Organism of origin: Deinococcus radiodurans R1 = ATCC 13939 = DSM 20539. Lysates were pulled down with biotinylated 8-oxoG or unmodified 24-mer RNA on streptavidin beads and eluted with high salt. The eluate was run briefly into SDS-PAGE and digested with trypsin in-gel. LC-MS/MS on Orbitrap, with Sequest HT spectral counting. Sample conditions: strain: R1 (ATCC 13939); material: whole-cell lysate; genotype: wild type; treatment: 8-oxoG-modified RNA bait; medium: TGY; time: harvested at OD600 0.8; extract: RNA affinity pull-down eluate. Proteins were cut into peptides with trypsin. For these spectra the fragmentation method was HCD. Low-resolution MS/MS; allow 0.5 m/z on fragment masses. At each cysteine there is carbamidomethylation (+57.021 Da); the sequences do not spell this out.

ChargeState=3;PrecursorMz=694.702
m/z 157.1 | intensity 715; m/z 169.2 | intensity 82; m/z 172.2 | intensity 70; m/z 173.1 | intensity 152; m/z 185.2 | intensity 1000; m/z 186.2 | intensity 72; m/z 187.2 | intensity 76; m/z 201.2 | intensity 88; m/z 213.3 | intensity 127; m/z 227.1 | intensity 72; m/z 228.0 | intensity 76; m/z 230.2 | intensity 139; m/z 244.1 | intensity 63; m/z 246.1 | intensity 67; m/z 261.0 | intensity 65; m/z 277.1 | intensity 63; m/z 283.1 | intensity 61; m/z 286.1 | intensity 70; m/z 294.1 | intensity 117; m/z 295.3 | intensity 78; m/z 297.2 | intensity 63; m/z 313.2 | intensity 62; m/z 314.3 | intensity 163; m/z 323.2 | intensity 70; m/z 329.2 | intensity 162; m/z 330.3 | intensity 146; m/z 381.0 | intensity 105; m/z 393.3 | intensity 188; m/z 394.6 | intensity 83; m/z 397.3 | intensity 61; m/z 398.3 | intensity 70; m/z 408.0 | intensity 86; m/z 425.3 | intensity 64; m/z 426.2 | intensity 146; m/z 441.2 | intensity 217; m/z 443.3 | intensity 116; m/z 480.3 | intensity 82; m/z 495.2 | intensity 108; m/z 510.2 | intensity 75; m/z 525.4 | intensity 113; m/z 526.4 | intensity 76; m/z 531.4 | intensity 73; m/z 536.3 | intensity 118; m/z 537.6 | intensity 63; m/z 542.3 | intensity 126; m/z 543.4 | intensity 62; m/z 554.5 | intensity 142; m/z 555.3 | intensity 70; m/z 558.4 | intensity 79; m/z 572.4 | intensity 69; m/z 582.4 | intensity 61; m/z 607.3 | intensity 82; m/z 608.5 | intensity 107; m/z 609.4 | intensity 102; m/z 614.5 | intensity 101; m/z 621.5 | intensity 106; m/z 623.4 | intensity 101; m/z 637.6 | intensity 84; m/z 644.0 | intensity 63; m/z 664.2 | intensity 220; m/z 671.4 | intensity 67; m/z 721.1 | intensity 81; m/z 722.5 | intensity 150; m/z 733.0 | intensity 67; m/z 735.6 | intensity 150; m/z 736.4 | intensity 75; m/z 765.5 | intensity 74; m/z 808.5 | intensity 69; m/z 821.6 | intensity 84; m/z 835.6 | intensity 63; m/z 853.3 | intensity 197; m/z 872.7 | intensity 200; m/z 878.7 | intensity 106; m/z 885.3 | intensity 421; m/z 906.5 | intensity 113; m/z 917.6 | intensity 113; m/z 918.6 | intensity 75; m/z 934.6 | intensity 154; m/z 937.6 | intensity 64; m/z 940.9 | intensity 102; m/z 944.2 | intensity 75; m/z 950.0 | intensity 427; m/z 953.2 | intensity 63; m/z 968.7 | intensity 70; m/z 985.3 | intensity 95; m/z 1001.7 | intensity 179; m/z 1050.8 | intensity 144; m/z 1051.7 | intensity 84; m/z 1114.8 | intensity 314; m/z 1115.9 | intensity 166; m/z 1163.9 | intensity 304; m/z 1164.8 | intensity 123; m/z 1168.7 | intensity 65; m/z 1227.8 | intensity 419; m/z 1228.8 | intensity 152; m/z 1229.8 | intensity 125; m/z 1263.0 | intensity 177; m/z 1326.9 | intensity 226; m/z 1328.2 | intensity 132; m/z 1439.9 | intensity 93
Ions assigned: 157.1 is a2; 185.2 is b2; 294.1 is y2; 314.3 is b3; 393.3 is y3; 443.3 is y11^3+; 525.4 is b6-NH3; 542.3 is b6; 614.5 is y10^2+; 621.5 is y5; 664.2 is y11^2+; 735.6 is y6; 736.4 is y6 isotope; 872.7 is y7; 885.3 is y16^2+; 950.0 is y17^2+; 985.3 is y18^2+; 1001.7 is y8; 1114.8 is y9; 1115.9 is y9 isotope; 1227.8 is y10; 1228.8 is y10 isotope; 1326.9 is y11; 1439.9 is y12
Sequence: LAEGGNTLVIIEHNLDVM[Oxidation]K
Conf.: 99%
Modifications: oxidation on M18
Theoretical neutral mass: 2081.0827 Da
Share of listed intensity explained: 45%
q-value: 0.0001
Order taken from the database: G4-N6, L15-D16, M18-K19